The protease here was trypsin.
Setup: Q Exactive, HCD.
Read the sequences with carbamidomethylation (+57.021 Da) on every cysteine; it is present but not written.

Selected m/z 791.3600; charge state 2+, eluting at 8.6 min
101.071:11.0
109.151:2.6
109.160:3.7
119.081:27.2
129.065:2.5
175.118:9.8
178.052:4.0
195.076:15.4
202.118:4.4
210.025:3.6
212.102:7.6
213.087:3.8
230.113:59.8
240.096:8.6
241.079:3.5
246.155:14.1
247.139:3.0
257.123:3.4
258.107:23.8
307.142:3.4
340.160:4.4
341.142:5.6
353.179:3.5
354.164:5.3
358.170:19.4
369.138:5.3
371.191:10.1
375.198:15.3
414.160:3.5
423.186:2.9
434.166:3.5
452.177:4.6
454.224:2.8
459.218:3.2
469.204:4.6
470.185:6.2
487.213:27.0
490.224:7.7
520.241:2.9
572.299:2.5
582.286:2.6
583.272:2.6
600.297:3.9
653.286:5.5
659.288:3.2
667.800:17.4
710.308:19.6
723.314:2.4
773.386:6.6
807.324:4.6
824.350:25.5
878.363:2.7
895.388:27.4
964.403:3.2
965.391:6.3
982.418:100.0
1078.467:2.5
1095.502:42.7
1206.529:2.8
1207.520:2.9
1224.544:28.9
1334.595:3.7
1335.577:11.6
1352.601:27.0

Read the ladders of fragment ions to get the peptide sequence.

The 2+ precursor ion, m/z 791.3600, has neutral mass 1580.705 Da.

From a start of water plus a proton (19.018), the y ions read from the C-terminal end:
y1 175.118: +156.100 = R
y2 246.155: +71.037 = A
y3 375.198: +129.043 = E
y4 490.224: +115.026 = D
y5 653.286: +163.062 = Y
y6 710.308: +57.022 = G
y7 824.350: +114.042 = N
y8 895.388: +71.038 = A
y9 982.418: +87.030 = S
y10 1095.502: +113.084 = L/I
y11 1224.544: +129.042 = E
y12 1352.601: +128.057 = Q
From the last y ion up to MH+: 229.11 = a gap, perhaps Q + T

We read the b series from the N-terminus, starting from a proton (1.007):
b2 230.113: +229.106 = a gap, perhaps Q + T
b3 358.170: +128.057 = Q
b4 487.213: +129.043 = E
b5 600.297: +113.084 = L/I
b(n) 1207.520: +607.223 = an unresolved gap
Step from the last b ion to MH+ less water: 356.18 = an unresolved gap

What the steps support is (229.106 Da)QELSANGYDEAR; they leave the rest open. Mass does not tell L from I, so L stands for either.

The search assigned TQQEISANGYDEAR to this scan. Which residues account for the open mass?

TQ weighs 229.106, for the gap of 229.106.
Total: 1580.707 Da calculated, 1580.705 Da from the precursor.

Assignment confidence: 0.99
Explained peaks: [(101.071, "imm(Q)"), (175.118, "y1"), (202.118, "a2"), (212.102, "b2-18"), (213.087, "b2-17"), (230.113, "b2"), (240.096, "int(QE-18)"), (246.155, "y2"), (257.123, "int(QQ)"), (258.107, "int(QE)"), (340.160, "b3-18"), (341.142, "b3-17"), (353.179, "int(QEI-18)"), (358.170, "b3"), (371.191, "int(QEI)"), (375.198, "y3"), (459.218, "a4"), (469.204, "b4-18"), (470.185, "b4-17"), (487.213, "b4"), (490.224, "y4"), (572.299, "a5"), (582.286, "b5-18"), (583.272, "b5-17"), (600.297, "b5"), (653.286, "y5"), (667.800, "y12-18^2+"), (710.308, "y6"), (807.324, "y7-17"), (824.350, "y7"), (878.363, "y8-17"), (895.388, "y8"), (964.403, "y9-18"), (965.391, "y9-17"), (982.418, "y9"), (1078.467, "y10-17"), (1095.502, "y10"), (1206.529, "y11-18"), (1207.520, "b11"), (1224.544, "y11"), (1334.595, "y12-18"), (1335.577, "y12-17"), (1352.601, "y12")]